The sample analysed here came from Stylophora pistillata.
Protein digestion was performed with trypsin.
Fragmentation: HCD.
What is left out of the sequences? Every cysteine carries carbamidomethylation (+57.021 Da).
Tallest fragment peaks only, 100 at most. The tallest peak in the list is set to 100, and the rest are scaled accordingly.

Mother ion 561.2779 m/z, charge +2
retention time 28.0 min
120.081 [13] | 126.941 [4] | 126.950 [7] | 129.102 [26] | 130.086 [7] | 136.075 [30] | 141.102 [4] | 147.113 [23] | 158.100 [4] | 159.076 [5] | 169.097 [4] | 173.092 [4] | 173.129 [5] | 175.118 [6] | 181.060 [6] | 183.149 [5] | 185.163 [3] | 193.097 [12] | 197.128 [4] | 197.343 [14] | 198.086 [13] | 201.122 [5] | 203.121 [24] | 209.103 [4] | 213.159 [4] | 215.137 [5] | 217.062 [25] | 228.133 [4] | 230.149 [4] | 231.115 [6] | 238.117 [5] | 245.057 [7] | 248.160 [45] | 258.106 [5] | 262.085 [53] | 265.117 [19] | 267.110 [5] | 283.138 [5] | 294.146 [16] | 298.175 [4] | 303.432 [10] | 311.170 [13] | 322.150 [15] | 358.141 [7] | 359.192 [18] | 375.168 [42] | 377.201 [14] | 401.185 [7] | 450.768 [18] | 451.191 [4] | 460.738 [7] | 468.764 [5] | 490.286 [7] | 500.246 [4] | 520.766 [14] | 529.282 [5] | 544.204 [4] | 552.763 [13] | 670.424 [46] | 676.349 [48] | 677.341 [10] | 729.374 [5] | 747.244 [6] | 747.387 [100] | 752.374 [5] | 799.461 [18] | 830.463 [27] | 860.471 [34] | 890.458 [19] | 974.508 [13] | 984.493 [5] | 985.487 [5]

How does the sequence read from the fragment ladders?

Charge 2+ and m/z 561.2779 put the neutral mass of the precursor at 1120.541 Da.

In the y series, reading runs from the C-terminus and begins at water plus a proton (19.018):
y1 147.113: +128.095 = K
y2 248.160: +101.047 = T
y3 377.201: +129.041 = E
y4 490.286: +113.085 = L/I
y(n) 676.349: +186.063 = maybe W, or A + D, or E + G; order not shown
y(n) 747.387: +71.038 = A
y(n) 860.471: +113.084 = L/I
y(n) 974.508: +114.037 = N
What is left from the last y ion to MH+: 147.04 = M(+15.99)

We read the b series from the N-terminus, starting from a proton (1.007):
b2 262.085: +261.078 = maybe C(+57.02) + T, or M(+15.99) + N; order not shown
b3 375.168: +113.083 = L/I

Reading, N- to C-terminus: M(+15.99)NLA(186.063 Da)LETK (unresolved stretches are given as masses). L is written for L/I.

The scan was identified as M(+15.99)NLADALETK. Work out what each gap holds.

The gap of 186.063 is DA, calculated 186.064.
The peptide's calculated mass is 1120.543 Da.

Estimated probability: 0.99
Assigned peaks:
m/z 747.387: y(7)
m/z 262.085: b(2)
m/z 676.349: y(6)
m/z 248.160: y(2)
m/z 375.168: b(3)
m/z 860.471: y(8)
m/z 129.102: y(1)-18
m/z 147.113: y(1)
m/z 359.192: y(3)-18
m/z 377.201: y(3)
m/z 974.508: y(9)
m/z 311.170: b(3)-64
m/z 198.086: b(2)-64
m/z 552.763: prec-17^2
m/z 245.057: b(2)-17
m/z 130.086: y(1)-17
m/z 358.141: b(3)-17
m/z 490.286: y(4)
m/z 529.282: prec-64^2
m/z 729.374: y(7)-18
m/z 258.106: int. ADA
m/z 544.204: b(5)-17
m/z 230.149: y(2)-18
m/z 228.133: int. NL